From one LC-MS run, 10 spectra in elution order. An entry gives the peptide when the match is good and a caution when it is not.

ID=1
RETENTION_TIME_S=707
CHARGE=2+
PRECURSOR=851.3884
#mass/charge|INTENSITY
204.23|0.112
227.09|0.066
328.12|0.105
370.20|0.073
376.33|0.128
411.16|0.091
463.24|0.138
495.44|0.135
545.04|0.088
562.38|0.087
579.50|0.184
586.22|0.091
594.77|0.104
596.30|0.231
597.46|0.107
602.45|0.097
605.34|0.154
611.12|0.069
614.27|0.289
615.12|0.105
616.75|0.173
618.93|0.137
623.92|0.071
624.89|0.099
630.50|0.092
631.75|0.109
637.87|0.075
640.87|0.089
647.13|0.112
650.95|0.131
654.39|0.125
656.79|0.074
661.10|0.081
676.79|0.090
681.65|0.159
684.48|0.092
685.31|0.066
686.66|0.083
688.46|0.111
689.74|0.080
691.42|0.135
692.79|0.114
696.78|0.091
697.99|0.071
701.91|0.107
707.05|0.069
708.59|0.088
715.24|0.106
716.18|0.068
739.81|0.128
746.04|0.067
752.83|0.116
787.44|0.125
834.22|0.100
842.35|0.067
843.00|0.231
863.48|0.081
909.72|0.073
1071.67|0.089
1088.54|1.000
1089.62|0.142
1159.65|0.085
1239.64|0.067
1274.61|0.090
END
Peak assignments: 204.23 -> y2 | 376.33 -> y4 | 463.24 -> y5 | 863.48 -> y9 | 1088.54 -> y11 | 545.04 -> y11(2+) | 1159.65 -> y12 | 328.12 -> b3 | 614.27 -> b6 | 1239.64 -> b12 | 411.16 -> b4-H2O | 596.30 -> b6-H2O | 586.22 -> a6 | 842.35 -> precursor-H2O(2+) | 597.46 -> b6-H2O 13C | 615.12 -> b6 13C | 1089.62 -> y11 13C
Candidate: TPETNAPQGNTQSGDGK
Match confidence: firm
Not ruled out: none
PTMs: none
Matched intensity: 37%
Bonds covered: 7 of 16

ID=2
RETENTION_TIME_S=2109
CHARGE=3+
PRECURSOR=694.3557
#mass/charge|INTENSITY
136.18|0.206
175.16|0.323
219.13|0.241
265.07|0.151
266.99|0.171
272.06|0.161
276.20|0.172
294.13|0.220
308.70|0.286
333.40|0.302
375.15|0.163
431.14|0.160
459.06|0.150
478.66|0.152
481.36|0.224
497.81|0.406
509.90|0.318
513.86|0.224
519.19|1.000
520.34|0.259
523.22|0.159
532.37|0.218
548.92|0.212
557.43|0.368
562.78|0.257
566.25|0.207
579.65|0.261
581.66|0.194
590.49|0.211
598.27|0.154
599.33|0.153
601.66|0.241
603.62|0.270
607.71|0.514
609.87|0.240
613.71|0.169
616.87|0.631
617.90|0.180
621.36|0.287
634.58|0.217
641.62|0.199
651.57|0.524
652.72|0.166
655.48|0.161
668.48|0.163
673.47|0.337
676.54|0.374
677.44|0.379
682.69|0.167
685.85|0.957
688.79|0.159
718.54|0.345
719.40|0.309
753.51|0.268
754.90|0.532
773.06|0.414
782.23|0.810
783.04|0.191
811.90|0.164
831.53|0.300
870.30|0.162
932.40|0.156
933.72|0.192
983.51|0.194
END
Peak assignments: 175.16 -> y1 | 333.40 -> y3 | 590.49 -> y5 | 718.54 -> y6 | 831.53 -> y7 | 932.40 -> y8 | 782.23 -> y14(2+) | 294.13 -> b2 | 519.19 -> b4 | 308.70 -> b5(2+) | 431.14 -> b7(2+) | 481.36 -> b8(2+) | 682.69 -> b12(2+) | 607.71 -> b16(3+) | 276.20 -> b2-H2O | 673.47 -> b12-H2O(2+) | 688.79 -> precursor-H2O(3+) | 520.34 -> b4 13C
Candidate: RHPQPPFTTSTLQQEASR
Match confidence: firm
Not ruled out: none
PTMs: none
Matched intensity: 33%
Bonds covered: 12 of 17

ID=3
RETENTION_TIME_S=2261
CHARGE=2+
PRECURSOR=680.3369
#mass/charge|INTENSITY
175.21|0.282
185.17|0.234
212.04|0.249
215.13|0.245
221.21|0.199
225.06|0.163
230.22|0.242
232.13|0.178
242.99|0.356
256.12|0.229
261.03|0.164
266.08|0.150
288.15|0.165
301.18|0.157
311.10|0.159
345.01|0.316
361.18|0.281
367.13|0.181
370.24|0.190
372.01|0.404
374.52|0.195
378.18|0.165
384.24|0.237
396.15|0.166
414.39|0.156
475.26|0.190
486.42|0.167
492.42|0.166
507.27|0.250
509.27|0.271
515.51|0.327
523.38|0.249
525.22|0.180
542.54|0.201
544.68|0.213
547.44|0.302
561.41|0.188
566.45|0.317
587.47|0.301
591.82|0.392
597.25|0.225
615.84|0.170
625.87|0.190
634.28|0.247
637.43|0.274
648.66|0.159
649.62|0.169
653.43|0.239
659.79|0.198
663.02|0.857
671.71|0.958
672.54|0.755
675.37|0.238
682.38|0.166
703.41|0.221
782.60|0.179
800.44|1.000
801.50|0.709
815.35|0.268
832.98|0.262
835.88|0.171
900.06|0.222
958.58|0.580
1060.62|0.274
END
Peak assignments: 175.21 -> y1 | 232.13 -> y2 | 361.18 -> y3 | 547.44 -> y4 | 703.41 -> y6 | 800.44 -> y7 | 958.58 -> y9 | 230.22 -> b2 | 301.18 -> b3 | 384.24 -> b4-H2O | 671.71 -> precursor-H2O(2+)
Candidate: QTATGTPGVWEGR
Match confidence: firm
Not ruled out: none
PTMs: none
Matched intensity: 25%
Bonds covered: 9 of 12

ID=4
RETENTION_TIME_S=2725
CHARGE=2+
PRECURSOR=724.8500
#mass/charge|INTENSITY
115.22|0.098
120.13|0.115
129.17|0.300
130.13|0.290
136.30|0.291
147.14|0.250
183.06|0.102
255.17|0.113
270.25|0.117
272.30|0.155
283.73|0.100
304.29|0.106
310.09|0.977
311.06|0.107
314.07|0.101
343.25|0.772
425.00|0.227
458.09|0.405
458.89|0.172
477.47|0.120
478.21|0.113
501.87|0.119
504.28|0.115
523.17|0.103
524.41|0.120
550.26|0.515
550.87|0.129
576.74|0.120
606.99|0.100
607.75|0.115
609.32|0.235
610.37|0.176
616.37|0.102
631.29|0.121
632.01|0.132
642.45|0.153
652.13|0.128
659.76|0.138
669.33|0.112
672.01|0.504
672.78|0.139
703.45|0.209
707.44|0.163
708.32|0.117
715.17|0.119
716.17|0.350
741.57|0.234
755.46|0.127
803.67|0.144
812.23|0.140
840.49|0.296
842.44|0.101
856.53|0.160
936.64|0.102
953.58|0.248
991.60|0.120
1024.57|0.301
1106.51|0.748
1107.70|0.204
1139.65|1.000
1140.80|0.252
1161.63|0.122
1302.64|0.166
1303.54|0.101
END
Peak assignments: 272.30 -> y2 | 343.25 -> y3 | 458.09 -> y4 | 550.26 -> y9(2+) | 607.75 -> y10(2+) | 991.60 -> b8 | 1106.51 -> b9 | 255.17 -> y2-NH3 | 716.17 -> precursor-H2O(2+) | 458.89 -> y4 13C | 1107.70 -> b9 13C
Candidate: FSDIAWRDDAPR
Match confidence: good
Not ruled out: none
PTMs: none
Matched intensity: 26%
Bonds covered: 5 of 11

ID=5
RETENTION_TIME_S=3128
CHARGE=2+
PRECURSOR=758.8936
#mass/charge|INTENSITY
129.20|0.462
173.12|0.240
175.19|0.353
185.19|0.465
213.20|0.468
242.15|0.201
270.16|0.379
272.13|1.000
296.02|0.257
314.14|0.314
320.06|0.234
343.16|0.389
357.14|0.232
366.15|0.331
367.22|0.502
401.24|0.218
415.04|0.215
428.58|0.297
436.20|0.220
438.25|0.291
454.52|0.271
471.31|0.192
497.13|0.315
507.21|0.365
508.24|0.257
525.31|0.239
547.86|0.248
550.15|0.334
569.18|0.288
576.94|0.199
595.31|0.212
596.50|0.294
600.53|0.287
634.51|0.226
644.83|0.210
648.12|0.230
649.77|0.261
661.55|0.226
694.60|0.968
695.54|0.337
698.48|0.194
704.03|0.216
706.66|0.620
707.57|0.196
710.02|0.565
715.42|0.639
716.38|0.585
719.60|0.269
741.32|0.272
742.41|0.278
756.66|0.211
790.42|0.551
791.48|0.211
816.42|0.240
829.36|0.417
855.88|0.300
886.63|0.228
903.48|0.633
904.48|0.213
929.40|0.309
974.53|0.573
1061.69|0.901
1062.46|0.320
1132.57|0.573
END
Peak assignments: 175.19 -> y1 | 272.13 -> y2 | 343.16 -> y3 | 790.42 -> y7 | 903.48 -> y8 | 974.53 -> y9 | 1061.69 -> y10 | 1132.57 -> y11 | 213.20 -> b2 | 314.14 -> b3 | 367.22 -> b4-H2O | 438.25 -> b5-H2O | 525.31 -> b6-H2O | 185.19 -> a2 | 791.48 -> y7 13C | 904.48 -> y8 13C
Candidate: VLTAASALESC[+57.0215]AAPR
Match confidence: firm
Not ruled out: none
PTMs: carbamidomethylation on C11
Matched intensity: 34%
Bonds covered: 10 of 14

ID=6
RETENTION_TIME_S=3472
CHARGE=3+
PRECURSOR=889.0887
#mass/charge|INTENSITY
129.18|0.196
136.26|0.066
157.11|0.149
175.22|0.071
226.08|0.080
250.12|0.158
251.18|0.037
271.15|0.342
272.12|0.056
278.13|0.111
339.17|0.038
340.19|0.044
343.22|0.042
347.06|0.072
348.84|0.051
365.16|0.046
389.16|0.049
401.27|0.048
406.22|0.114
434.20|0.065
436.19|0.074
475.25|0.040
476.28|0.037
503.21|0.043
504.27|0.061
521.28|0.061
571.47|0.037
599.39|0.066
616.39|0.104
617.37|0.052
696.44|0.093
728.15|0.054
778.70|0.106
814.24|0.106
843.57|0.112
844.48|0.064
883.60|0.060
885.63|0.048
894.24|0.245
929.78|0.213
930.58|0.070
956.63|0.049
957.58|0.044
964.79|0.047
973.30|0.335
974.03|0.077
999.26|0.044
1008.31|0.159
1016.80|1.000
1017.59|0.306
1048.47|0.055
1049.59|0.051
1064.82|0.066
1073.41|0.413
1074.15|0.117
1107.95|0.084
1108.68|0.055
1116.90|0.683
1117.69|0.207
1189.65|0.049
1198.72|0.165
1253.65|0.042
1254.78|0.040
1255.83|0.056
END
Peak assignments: 175.22 -> y1 | 401.27 -> y3 | 843.57 -> y8 | 956.63 -> y9 | 1253.65 -> y11 | 728.15 -> y13(2+) | 778.70 -> y14(2+) | 814.24 -> y15(2+) | 894.24 -> y16(2+) | 929.78 -> y17(2+) | 973.30 -> y18(2+) | 1016.80 -> y19(2+) | 1073.41 -> y20(2+) | 1116.90 -> y21(2+) | 157.11 -> b2 | 271.15 -> b3 | 434.20 -> b4 | 521.28 -> b5 | 503.21 -> b5-H2O | 504.27 -> b5-NH3 | 616.39 -> b6-H2O | 129.18 -> a2 | 406.22 -> a4 | 1107.95 -> y21-H2O(2+) or y21-NH3(2+) | 844.48 -> y8 13C | 1254.78 -> y11 13C
Candidate: GVNYSISSAC[+57.0215]ATSNHC[+57.0215]IGNAAEIIR
Match confidence: firm
Not ruled out: none
PTMs: carbamidomethylation on C10 and carbamidomethylation on C16
Matched intensity: 62%
Bonds covered: 16 of 24

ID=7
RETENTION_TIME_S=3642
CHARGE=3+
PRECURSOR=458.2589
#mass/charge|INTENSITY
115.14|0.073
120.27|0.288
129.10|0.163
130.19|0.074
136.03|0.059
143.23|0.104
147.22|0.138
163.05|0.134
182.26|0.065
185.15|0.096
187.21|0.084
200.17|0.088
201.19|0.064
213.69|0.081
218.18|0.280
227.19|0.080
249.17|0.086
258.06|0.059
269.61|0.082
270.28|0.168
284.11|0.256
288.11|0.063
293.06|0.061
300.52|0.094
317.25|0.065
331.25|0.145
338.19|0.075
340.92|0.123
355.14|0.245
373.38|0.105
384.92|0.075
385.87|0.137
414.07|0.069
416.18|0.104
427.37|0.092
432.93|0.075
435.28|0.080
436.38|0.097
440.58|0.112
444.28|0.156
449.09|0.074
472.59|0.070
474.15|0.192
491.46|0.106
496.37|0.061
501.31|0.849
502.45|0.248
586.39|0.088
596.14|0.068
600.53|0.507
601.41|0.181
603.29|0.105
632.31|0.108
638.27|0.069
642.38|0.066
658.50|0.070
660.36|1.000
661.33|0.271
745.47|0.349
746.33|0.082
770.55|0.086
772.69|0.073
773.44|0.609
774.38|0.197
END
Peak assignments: 147.22 -> y1 | 218.18 -> y2 | 444.28 -> y4 | 501.31 -> y5 | 600.53 -> y6 | 770.55 -> y8 | 385.87 -> y8(2+) | 288.11 -> b2 | 474.15 -> b4 | 603.29 -> b5 | 660.36 -> b6 | 773.44 -> b7 | 129.10 -> y1-H2O | 200.17 -> y2-H2O | 642.38 -> b6-H2O | 331.25 -> y3 or a3 | 502.45 -> y5 13C | 601.41 -> y6 13C | 661.33 -> b6 13C | 774.38 -> b7 13C
Candidate: MRADEGLVGLIAK
Match confidence: firm
Not ruled out: none
PTMs: none
Matched intensity: 55%
Bonds covered: 9 of 12

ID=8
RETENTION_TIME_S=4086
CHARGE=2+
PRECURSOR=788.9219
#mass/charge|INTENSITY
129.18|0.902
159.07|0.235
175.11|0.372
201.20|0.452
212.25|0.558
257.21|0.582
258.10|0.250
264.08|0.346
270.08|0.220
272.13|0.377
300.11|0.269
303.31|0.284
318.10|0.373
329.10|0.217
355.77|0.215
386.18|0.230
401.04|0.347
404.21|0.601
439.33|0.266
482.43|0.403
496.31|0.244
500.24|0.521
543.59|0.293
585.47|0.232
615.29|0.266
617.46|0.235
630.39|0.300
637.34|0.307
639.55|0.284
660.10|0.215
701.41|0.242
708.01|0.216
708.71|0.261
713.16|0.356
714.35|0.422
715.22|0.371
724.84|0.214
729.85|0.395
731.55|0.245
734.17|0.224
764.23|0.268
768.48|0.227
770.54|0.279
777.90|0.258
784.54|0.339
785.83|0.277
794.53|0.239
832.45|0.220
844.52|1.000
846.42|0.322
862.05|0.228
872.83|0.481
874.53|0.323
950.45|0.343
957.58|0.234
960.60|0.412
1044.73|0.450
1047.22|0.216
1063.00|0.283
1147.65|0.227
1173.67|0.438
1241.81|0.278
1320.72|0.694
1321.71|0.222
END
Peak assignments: 175.11 -> y1 | 303.31 -> y2 | 764.23 -> y6 | 724.84 -> y12(2+) | 950.45 -> b8
Candidate: QGQRLDDHPNLKR
Match confidence: tentative
Not ruled out: none

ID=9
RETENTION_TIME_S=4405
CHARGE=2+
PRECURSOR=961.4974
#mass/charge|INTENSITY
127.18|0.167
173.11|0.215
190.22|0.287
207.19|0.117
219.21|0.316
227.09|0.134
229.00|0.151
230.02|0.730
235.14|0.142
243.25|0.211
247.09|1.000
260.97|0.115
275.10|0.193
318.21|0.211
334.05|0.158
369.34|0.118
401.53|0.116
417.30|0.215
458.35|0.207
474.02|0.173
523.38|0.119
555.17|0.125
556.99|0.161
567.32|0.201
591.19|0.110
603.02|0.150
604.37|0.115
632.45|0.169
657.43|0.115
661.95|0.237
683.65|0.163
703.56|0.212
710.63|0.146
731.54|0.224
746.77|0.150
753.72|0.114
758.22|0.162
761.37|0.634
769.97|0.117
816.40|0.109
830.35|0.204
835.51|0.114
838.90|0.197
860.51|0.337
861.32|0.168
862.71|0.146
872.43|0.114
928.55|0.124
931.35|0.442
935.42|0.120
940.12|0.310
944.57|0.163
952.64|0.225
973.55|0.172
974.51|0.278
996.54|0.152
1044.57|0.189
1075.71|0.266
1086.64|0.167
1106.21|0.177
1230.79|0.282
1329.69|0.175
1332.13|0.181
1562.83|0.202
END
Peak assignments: 632.45 -> y6 | 761.37 -> y7 | 860.51 -> y8 | 973.55 -> y9 | 1086.64 -> y10 | 1230.79 -> y12 | 753.72 -> y15(2+) | 1562.83 -> y16 | 247.09 -> b2 | 417.30 -> b4 | 1044.57 -> b11-H2O | 219.21 -> a2 | 952.64 -> precursor-H2O(2+) | 861.32 -> y8 13C
Candidate: VFIGSSTGSLLVEDDAGVR
Match confidence: firm
Not ruled out: none
PTMs: none
Matched intensity: 31%
Bonds covered: 9 of 18

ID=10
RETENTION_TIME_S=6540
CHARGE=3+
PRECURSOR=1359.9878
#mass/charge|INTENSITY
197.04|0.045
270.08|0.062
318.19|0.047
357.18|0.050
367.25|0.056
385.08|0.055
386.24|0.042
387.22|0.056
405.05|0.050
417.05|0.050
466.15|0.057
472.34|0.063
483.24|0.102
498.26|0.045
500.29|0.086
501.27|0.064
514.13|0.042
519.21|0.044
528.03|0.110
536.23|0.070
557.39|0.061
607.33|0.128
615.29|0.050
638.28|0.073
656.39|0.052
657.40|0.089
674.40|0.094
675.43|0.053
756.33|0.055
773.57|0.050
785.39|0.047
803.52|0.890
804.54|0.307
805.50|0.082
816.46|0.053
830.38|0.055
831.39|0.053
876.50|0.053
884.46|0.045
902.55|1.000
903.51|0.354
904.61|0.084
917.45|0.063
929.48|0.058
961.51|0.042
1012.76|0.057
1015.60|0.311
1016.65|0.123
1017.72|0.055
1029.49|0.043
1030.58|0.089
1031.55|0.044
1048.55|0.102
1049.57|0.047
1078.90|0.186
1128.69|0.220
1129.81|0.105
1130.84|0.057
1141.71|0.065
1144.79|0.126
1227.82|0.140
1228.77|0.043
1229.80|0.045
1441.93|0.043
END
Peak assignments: 536.23 -> y4 | 607.33 -> y5 | 803.52 -> y7 | 902.55 -> y8 | 1015.60 -> y9 | 1128.69 -> y10 | 1227.82 -> y11 | 1441.93 -> y13 | 1078.90 -> y20(2+) | 318.19 -> b3 | 674.40 -> b7 | 1048.55 -> b10 | 387.22 -> y3-H2O | 519.21 -> y4-NH3 | 785.39 -> y7-H2O | 884.46 -> y8-H2O | 500.29 -> b5-H2O | 557.39 -> b6-H2O | 656.39 -> b7-H2O | 816.46 -> b8-H2O | 917.45 -> b9-H2O | 657.40 -> b7-NH3 or b13-H2O(2+) | 675.43 -> b7 13C | 804.54 -> y7 13C | 903.51 -> y8 13C | 1016.65 -> y9 13C | 1049.57 -> b10 13C | 1129.81 -> y10 13C | 1228.77 -> y11 13C
Candidate: TTDVTGVC[+57.0215]TLPEGTEMVMPGDNVTMDVVLIVPVAMEEK
Match confidence: good
Not ruled out: none
PTMs: carbamidomethylation on C8
Matched intensity: 70%
Bonds covered: 12 of 37

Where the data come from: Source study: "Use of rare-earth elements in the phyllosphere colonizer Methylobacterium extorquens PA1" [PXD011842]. Sampled organism(s): Methylorubrum extorquens PA1. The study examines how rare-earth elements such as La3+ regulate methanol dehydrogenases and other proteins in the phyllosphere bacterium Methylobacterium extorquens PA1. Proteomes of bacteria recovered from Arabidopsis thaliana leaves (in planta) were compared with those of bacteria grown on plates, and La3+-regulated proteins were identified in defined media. Digestion: trypsin. Spectra were recorded on Orbitrap Fusion using HCD fragmentation. Low-resolution MS/MS; allow 0.5 m/z on fragment masses.